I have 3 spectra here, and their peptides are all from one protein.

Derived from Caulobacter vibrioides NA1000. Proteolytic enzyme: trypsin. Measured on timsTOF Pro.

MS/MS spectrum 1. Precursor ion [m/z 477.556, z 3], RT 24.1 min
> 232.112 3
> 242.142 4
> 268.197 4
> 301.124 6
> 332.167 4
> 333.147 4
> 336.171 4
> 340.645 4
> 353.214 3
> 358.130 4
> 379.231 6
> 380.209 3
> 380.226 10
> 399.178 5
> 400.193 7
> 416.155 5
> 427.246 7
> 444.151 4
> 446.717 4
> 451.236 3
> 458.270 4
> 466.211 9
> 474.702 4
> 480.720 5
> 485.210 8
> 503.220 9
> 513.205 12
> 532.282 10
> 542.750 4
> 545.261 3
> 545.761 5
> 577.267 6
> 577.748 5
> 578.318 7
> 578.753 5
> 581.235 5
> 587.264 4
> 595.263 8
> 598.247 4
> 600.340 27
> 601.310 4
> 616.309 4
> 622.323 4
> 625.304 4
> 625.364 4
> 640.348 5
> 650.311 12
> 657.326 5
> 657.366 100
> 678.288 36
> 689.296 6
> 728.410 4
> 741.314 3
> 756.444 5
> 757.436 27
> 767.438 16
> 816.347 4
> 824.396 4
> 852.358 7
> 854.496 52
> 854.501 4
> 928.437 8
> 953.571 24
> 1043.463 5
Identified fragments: y3+ +YHF = 466.211, y4+ +D = 581.235, y5+ +P = 678.288, y7+ +IH = 928.437, y8+ +D = 1043.463, y10++ +KQ = 650.311, b4+ = 503.220, b5+ +I = 616.309, y6-H2O++ = 399.178, y9-H2O++ = 577.267, y9-NH3++ = 577.748, b4-H2O+ = 485.210
Possible identities:
  MKQDIHPDYHF (confident)

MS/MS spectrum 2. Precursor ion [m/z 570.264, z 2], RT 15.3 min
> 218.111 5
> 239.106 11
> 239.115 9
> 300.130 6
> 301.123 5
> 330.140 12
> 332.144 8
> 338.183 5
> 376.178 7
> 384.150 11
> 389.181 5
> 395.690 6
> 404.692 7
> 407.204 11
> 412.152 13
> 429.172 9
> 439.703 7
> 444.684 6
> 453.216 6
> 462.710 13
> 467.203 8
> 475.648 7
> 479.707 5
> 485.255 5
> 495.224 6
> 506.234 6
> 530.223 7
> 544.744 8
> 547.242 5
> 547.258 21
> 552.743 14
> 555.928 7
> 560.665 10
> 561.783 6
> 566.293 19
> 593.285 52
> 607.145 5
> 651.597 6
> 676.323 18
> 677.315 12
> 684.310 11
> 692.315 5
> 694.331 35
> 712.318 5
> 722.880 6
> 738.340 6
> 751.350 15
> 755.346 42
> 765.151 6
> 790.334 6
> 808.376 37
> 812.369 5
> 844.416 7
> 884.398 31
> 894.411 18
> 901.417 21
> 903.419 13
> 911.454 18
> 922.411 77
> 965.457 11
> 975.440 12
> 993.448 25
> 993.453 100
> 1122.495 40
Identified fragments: y2+ +AQ = 218.111, y4+ +GN = 389.181, y6+ +TG = 547.242, y9+ +PAW = 901.417, b2+ +TH = 239.115, b4+ +PA = 407.204, b5+ +W = 593.285, b6+ +T = 694.331, b7+ +G = 751.350, b7++ = 376.178, b8+ +G = 808.376, b8++ = 404.692, b9+ +N = 922.411, b10+ +A = 993.453, y5-NH3+ = 429.172, y6-NH3+ = 530.223, y9-NH3+ = 884.398, b6-H2O+ = 676.323, b8-H2O++ = 395.690, b10-H2O+ = 975.440, a10+ = 965.457, int GGNA = 300.130, int TGGN = 330.140
Possible identities:
  THPAWTGGNAQ (confident)

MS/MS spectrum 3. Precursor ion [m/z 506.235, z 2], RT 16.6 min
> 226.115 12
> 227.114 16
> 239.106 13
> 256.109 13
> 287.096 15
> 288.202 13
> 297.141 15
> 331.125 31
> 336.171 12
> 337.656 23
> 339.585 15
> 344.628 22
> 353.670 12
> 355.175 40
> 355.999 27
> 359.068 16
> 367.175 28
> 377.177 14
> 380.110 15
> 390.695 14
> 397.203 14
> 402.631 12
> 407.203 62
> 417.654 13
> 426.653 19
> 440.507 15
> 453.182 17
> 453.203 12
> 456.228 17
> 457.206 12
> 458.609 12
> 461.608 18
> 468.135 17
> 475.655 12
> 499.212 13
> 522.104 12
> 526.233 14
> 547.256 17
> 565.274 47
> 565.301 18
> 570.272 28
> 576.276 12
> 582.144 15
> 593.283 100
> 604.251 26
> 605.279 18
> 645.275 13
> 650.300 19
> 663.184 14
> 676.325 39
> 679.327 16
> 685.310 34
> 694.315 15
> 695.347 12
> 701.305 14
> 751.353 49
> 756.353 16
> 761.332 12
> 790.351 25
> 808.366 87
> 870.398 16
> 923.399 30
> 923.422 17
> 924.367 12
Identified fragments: y6+ = 605.279, b3+ +THP = 336.171, b4+ +A = 407.203, b5+ +W = 593.283, b5++ = 297.141, b7+ +TG = 751.353, b8+ +G = 808.366, b6-H2O+ = 676.325, b7-H2O++ = 367.175, b8-H2O+ = 790.351, b9-NH3++ = 453.203, int PAW = 355.175
Possible identities:
  THPAWTGGNA (fairly confident)

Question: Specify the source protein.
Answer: Large ribosomal subunit protein bL31 (rpmE, B8H4M5).

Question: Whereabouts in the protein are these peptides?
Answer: MKQDIHPDYHF (1-11), THPAWTGGNA (43-52), THPAWTGGNAQ (43-53).

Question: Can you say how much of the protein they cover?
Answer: Sequence coverage is 29% (22 of 76 residues).